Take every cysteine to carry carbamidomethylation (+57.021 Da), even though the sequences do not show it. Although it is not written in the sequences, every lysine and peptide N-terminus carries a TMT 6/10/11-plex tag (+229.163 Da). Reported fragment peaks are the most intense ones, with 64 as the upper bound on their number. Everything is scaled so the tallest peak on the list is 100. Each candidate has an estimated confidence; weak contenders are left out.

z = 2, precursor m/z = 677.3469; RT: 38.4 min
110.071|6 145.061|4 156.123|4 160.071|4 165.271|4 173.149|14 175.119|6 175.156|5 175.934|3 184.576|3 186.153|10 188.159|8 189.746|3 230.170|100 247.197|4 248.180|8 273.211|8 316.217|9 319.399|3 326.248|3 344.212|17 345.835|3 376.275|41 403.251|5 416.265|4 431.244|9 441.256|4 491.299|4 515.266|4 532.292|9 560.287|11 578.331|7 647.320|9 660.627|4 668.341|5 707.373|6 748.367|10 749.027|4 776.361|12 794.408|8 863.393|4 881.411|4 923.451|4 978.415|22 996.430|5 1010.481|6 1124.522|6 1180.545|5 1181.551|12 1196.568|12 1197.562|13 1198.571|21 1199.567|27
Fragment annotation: y1 +K = 376.275, y2 +N[Deamidated] = 491.299, y3 +S = 578.331, y4 +E = 707.373, y5 +S = 794.408, y6 +E = 923.451, y7 +S = 1010.481, b1 +N = 344.212, b2 +S = 431.244, b3 +E = 560.287, b4 +S = 647.320, b5 +E = 776.361, b6 +S = 863.393, b7 +N[Deamidated] = 978.415, a1 = 316.217, a2 = 403.251, a3 = 532.292, a5 = 748.367, parent-H2O++ = 668.341, intact tag = 230.170
Ranked matches:
1) NSESESN[Deamidated]K	99%
Modified residues: deamidation on N7 | Error: -2.4 ppm | Bond coverage: 7 of 7 | Organism: Homo sapiens | Precursor neutral mass: 1352.679 Da

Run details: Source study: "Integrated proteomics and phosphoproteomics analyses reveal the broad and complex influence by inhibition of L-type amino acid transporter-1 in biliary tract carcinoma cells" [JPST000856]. The sample was taken from Homo sapiens. Sample conditions: strain: HuCCT1; material: biliary tract cancer cells; extract: whole proteome. Cleavage enzyme: trypsin. Measurements were performed with Q Exactive as the instrument.